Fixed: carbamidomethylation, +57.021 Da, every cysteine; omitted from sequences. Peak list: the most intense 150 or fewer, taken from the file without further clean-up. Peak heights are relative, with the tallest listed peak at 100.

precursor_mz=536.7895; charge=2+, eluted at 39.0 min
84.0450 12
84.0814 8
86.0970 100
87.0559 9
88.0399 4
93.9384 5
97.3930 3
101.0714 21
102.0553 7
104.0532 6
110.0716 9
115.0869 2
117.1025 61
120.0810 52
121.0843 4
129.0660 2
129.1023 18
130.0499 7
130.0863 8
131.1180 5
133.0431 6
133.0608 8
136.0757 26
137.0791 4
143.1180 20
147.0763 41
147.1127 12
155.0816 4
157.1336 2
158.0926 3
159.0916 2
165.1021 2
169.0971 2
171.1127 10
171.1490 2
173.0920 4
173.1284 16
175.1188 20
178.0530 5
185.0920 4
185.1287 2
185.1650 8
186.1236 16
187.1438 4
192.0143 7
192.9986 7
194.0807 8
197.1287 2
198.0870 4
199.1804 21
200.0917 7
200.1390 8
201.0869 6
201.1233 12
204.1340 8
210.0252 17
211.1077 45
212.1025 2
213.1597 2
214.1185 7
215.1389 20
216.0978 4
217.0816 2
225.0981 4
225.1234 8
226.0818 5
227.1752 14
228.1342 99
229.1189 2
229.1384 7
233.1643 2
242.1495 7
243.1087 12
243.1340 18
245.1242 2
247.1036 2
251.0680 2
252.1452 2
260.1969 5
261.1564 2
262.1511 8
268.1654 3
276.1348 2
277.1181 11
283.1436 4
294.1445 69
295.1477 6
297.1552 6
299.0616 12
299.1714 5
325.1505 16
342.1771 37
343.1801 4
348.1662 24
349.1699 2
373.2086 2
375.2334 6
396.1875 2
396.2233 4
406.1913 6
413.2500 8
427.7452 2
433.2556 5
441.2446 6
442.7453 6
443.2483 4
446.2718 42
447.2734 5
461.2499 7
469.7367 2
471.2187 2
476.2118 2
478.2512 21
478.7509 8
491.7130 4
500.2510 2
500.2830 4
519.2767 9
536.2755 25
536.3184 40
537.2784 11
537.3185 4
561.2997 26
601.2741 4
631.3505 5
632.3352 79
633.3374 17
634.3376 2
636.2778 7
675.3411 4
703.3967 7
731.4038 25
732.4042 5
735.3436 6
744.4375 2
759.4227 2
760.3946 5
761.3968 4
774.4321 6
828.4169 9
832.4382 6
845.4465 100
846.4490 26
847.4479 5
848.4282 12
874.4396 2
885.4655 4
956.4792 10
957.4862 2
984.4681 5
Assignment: VQNVADALSR
Assignment confidence: 0.99
Runners-up: nothing close
Modified residues: none | Chemical formula: C44H77N15O16 | Intensity explained: 50% | Bonds covered: 8 of 9 | Peptide ends: one end was not made by the enzyme | Order not shown by the fragments: V1-Q2
Identified fragments:
ion	m/z
Imm-Q-17	84.0450
Imm-L/I	86.0970
Imm-N	87.0559
Imm-D	88.0399
Imm-Q	101.0714
internal VA-28	143.1180
internal AL-28	157.1336
y1-17	158.0926
internal VA	171.1127
internal LS-28	173.1284
y1	175.1188
internal AL	185.1287
internal NV-28	186.1236
a2	200.1390
internal LS	201.1233
b2-17	211.1077
internal NV	214.1185
b2	228.1342
b2+i	229.1384
internal QN	243.1087
y2-17	245.1242
y2	262.1511
b3-17	325.1505
b3	342.1771
b3+i	343.1801
y3	375.2334
a4	413.2500
b4	441.2446
y4	446.2718
y4+i	447.2734
y9-18^2	478.2512
y9-18^2+i	478.7509
y5	561.2997
y6	632.3352
y6+i	633.3374
y6+2i	634.3376
y7	731.4038
y7+i	732.4042
y8-17	828.4169
y8	845.4465
y8+i	846.4490
y8+2i	847.4479
y9-17	956.4792
y9-17+i	957.4862

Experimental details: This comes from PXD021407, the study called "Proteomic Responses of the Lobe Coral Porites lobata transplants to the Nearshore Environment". Material from Porites lobata was analysed. The sample: material: coral fragment; extract: host S9 post-mitochondrial protein fraction, tryptic digest. The proteins had been digested by trypsin. Instrument: Q Exactive, HCD.